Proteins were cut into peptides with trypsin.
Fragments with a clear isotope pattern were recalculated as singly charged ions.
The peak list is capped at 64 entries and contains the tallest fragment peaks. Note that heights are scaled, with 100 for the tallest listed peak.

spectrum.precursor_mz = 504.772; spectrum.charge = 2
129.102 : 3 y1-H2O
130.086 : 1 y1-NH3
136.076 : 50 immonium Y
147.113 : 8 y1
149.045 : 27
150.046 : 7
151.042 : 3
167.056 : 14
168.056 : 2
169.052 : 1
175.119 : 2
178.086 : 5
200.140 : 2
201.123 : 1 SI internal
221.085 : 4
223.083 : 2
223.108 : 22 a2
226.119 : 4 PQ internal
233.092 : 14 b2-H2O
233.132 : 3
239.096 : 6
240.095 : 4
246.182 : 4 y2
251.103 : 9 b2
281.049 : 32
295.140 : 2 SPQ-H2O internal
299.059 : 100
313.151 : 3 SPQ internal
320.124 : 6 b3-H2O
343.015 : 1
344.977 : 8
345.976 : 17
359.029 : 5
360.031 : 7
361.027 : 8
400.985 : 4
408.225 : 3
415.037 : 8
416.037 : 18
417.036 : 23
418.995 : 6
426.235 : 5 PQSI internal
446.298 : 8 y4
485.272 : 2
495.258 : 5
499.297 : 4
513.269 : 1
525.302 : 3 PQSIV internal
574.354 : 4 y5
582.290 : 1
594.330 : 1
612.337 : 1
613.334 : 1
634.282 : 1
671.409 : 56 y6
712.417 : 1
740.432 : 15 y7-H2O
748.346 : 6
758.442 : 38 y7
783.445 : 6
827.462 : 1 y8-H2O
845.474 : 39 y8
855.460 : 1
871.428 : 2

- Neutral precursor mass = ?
  Take the m/z, subtract 1.00728, multiply what remains by 2, and you get 1007.529 Da.

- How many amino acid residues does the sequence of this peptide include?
  Residue count: 9.

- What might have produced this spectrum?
  YSSPQSIVK
How sure: 0.99